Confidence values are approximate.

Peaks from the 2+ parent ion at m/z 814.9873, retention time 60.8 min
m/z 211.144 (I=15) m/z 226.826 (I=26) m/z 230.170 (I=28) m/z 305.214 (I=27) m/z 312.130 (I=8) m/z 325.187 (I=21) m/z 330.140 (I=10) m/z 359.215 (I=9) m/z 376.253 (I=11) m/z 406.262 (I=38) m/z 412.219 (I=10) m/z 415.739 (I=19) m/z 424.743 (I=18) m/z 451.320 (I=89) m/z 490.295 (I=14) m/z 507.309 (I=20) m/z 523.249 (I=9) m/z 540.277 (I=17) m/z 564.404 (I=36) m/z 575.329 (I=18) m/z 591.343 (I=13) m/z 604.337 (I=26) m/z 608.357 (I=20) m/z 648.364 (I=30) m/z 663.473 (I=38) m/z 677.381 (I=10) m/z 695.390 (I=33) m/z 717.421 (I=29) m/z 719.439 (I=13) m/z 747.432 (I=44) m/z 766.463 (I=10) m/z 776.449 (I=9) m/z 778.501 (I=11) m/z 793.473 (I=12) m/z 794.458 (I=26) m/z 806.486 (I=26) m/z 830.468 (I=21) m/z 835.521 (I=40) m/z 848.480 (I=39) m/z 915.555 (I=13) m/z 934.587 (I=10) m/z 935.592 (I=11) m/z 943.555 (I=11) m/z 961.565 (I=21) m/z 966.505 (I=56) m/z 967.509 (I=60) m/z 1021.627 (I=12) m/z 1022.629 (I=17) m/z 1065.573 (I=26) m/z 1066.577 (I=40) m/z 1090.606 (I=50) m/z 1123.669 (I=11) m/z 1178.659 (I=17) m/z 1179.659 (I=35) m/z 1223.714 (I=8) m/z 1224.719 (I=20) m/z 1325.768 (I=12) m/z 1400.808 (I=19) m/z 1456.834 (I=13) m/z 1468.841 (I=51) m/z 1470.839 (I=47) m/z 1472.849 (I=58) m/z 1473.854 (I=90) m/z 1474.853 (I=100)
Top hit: (tmtpro)-TTTSVGDVLK(tmtpro)
Probability: 0.99
Modified residues: a TMTpro tag on the N-terminus and a TMTpro tag on K10 | Formula: C59[13C]14H127N13[15N]4O23 | Monoisotopic mass: 1627.9642 Da | Intensity explained: 36% | Protein match: DUF3570 domain-containing protein (Bd0652, Q6MQ34) | Location: 57-66 | Species: Bdellovibrio bacteriovorus | Order taken from the database: none
Explained peaks:
m/z 451.32: y1
m/z 564.40: y2
m/z 663.47: y3
m/z 778.50: y4
m/z 835.52: y5
m/z 934.59: y6
m/z 1021.63: y7
m/z 1223.71: y9
m/z 406.26: b1
m/z 507.31: b2
m/z 608.36: b3
m/z 695.39: b4
m/z 794.46: b5
m/z 966.51: b7
m/z 1065.57: b8
m/z 1178.66: b9
m/z 677.38: b4-18
m/z 776.45: b5-18
m/z 766.46: a5
m/z 305.21: tag ion
m/z 935.59: y6 13C
m/z 967.51: b7 13C

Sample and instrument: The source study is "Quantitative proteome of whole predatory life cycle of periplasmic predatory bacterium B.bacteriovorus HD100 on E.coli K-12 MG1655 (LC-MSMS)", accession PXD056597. The sample was obtained from Bdellovibrio bacteriovorus HD100. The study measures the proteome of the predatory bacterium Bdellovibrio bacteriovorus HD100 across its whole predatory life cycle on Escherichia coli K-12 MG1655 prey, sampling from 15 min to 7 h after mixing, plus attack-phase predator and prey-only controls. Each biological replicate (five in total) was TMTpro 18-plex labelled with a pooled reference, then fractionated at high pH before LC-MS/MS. The proteins had been digested by trypsin. MS used: Orbitrap Fusion Lumos.